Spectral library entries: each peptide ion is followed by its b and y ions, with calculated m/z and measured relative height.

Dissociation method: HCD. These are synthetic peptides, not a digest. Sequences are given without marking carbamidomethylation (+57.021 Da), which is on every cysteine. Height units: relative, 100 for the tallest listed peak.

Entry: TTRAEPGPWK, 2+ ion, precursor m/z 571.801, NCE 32
147.113;92 "y1"
203.103;8 "b2"
357.182;14 "b7²⁺"
357.184;14 "y6²⁺"
405.709;27 "b8²⁺"
430.241;23 "b4"
430.245;23 "y3"
487.266;10 "y4"
498.749;12 "b9²⁺"
521.277;9 "y9²⁺"
559.283;94 "b5"
584.319;64 "y5"
713.358;100 "b7"
713.362;100 "y6"
784.399;15 "y7"
996.490;36 "b9"

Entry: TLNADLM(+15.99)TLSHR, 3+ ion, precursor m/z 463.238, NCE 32
156.593;2 "y2²⁺"
175.119;59 "y1"
200.109;2 "y3²⁺"
215.139;57 "b2"
256.651;1 "y4²⁺"
307.174;4 "y5²⁺"
312.178;24 "y2"
329.182;6 "b3"
380.692;16 "y6²⁺"
399.210;93 "y3"
400.219;16 "b4"
437.234;24 "y7²⁺"
494.748;32 "y8²⁺"
512.294;44 "y4"
515.246;8 "b5"
530.266;28 "y9²⁺"
587.288;50 "y10²⁺"
613.342;100 "y5"
628.330;4 "b6"
643.830;4 "y11²⁺"
760.377;44 "y6"
775.365;2 "b7"
873.461;19 "y7"
988.488;26 "y8"
989.497;11 "b9"
1059.525;4 "y9"

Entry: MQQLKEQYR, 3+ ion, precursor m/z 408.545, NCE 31
175.119;22 "y1"
260.106;15 "b2"
338.182;22 "y2"
362.193;26 "y5²⁺"
388.165;5 "b3"
418.735;14 "y6²⁺"
466.241;53 "y3"
482.764;3 "y7²⁺"
501.249;1 "b4"
546.793;3 "y8²⁺"
595.283;100 "y4"
723.378;62 "y5"
836.462;31 "y6"
964.521;2 "y7"

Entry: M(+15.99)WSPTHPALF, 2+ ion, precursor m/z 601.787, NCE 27
166.086;62 "y1"
279.170;15 "y2"
334.122;71 "b2"
421.154;32 "b3"
447.260;35 "y4"
462.705;26 "b8²⁺"
519.247;27 "b9²⁺"
584.319;19 "y5"
756.313;8 "b6"
782.420;73 "y7"
869.452;100 "y8"
924.403;9 "b8"
1055.531;12 "y9"

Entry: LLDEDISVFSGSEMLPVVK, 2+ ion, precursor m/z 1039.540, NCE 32
147.113;5 "y1"
227.175;15 "b2"
246.181;17 "y2"
342.202;19 "b3"
345.250;3 "y3"
442.302;100 "y4"
471.245;7 "b4"
555.386;11 "y5"
586.272;31 "b5"
686.427;7 "y6"
699.356;5 "b6"
786.388;4 "b7"
815.470;4 "y7"
885.456;1 "b8"
902.502;4 "y8"
959.523;13 "y9"
1046.555;24 "y10"
1193.623;40 "y11"
1292.692;13 "y12"
1379.724;31 "y13"
1492.808;4 "y14"
1607.835;3 "y15"
1736.878;2 "y16"
1851.904;1 "y17"

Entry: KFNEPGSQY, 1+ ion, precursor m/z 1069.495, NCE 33
310.140;10 "y2"
390.214;4 "b3"
397.172;3 "y3"
519.256;24 "b4"
551.246;100 "y5"
616.309;2 "b5"
673.330;4 "b6"
680.289;5 "y6"
760.362;10 "b7"
888.421;14 "b8"

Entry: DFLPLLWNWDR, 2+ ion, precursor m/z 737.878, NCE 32
175.119;17 "y1"
263.103;51 "b2"
290.146;4 "y2"
376.187;4 "b3"
473.239;3 "b4"
476.225;5 "y3"
550.288;13 "y8²⁺"
586.324;3 "b5"
590.268;14 "y4"
606.830;1 "y9²⁺"
776.347;45 "y5"
889.432;48 "y6"
1002.516;20 "y7"
1099.568;100 "y8"
1212.652;4 "y9"

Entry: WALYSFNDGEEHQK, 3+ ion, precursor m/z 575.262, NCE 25
147.113;6 "y1"
258.124;43 "b2"
275.171;6 "y2"
364.172;8 "y6²⁺"
371.208;9 "b3"
412.230;4 "y3"
421.686;3 "y7²⁺"
478.707;7 "y8²⁺"
541.273;6 "y4"
552.241;12 "y9²⁺"
595.757;41 "y10²⁺"
670.315;3 "y5"
677.289;62 "y11²⁺"
725.307;11 "b12²⁺"
727.337;16 "y6"
733.831;100 "y12²⁺"
769.350;57 "y13²⁺"
842.364;12 "y7"
956.407;13 "y8"
1103.475;5 "y9"
1190.507;13 "y10"
1353.571;3 "y11"

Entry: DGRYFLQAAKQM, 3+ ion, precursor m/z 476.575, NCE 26
136.075;3 "Y immonium"
150.058;14 "y1"
274.647;7 "y5²⁺"
278.117;17 "y2"
320.148;14 "b5²⁺"
329.157;4 "b3"
338.676;7 "y6²⁺"
376.690;27 "b6²⁺"
395.218;3 "y7²⁺"
406.212;20 "y3"
440.719;20 "b7²⁺"
476.238;12 "b8²⁺"
477.249;59 "y4"
492.220;6 "b4"
548.286;79 "y5"
550.284;4 "y9²⁺"
639.289;100 "b5"
639.833;13 "b11²⁺"
676.345;24 "y6"
752.373;62 "b6"
789.429;2 "y7"
880.431;11 "b7"
951.468;2 "b8"
1022.505;3 "b9"
1150.600;2 "b10"

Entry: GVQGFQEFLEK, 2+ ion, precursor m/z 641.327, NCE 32
147.113;34 "y1"
157.097;41 "b2"
276.155;26 "y2"
285.156;20 "b3"
342.177;9 "b4"
389.239;29 "y3"
397.208;4 "y6²⁺"
470.742;4 "y7²⁺"
489.246;2 "b5"
536.308;41 "y4"
563.282;10 "y9²⁺"
665.350;37 "y5"
746.347;1 "b7"
793.409;31 "y6"
940.477;25 "y7"
997.499;100 "y8"
1125.557;21 "y9"

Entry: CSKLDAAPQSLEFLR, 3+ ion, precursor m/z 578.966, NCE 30
175.119;24 "y1"
288.203;8 "y2"
338.160;4 "b6²⁺"
373.679;3 "b7²⁺"
435.271;18 "y3"
489.249;4 "b4"
495.274;78 "y8²⁺"
564.314;39 "y4"
604.276;9 "b5"
675.313;20 "b6"
677.398;23 "y5"
744.414;9 "y13²⁺"
746.350;85 "b7"
764.430;100 "y6"
892.489;30 "y7"
989.541;27 "y8"

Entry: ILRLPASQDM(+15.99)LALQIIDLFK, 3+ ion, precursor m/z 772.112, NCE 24
147.113;41 "y1"
227.175;15 "b2"
294.181;43 "y2"
318.192;2 "y5²⁺"
332.729;2 "b6²⁺"
374.734;2 "y6²⁺"
376.245;3 "b7²⁺"
383.277;28 "b3"
407.265;22 "y3"
438.763;7 "y7²⁺"
440.274;8 "b8²⁺"
495.305;11 "y8²⁺"
496.361;29 "b4"
497.788;51 "b9²⁺"
522.292;64 "y4"
530.824;3 "y9²⁺"
571.305;100 "b10²⁺"
587.366;6 "y10²⁺"
627.847;50 "b11²⁺"
635.376;56 "y5"
660.883;5 "y11²⁺"
663.366;73 "b12²⁺"
719.908;21 "b13²⁺"
748.460;63 "y6"
783.937;13 "b14²⁺"
825.942;2 "y14²⁺"
840.479;9 "b15²⁺"
876.519;72 "y7"
879.541;24 "b8"
909.987;3 "y16²⁺"
954.535;3 "b17²⁺"
989.603;77 "y8"
994.568;18 "b9"
1060.640;59 "y9"
1141.603;14 "b10"
1173.724;17 "y10"
1254.688;6 "b11"
1320.760;3 "y11"
1325.725;9 "b12"
1435.786;3 "y12"
1438.809;5 "b13"

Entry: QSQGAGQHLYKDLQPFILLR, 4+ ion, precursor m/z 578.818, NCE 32
175.119;7 "y1"
216.098;6 "b2"
257.689;1 "y4²⁺"
288.203;5 "y2"
344.156;1 "b3"
379.750;30 "y6²⁺"
401.287;18 "y3"
476.241;4 "b13³⁺"
514.371;33 "y4"
535.754;2 "b10²⁺"
552.659;1 "y13³⁺"
614.353;3 "y15³⁺"
621.882;1 "y10²⁺"
638.032;1 "y16³⁺"
657.039;8 "y17³⁺"
661.440;18 "y5"
703.414;3 "y11²⁺"
713.857;4 "b13²⁺"
728.736;2 "y19³⁺"
758.492;100 "y6"
759.956;3 "y12²⁺"
828.485;3 "y13²⁺"
886.551;4 "y7"
985.055;2 "y17²⁺"
999.635;2 "y8"
1114.662;2 "y9"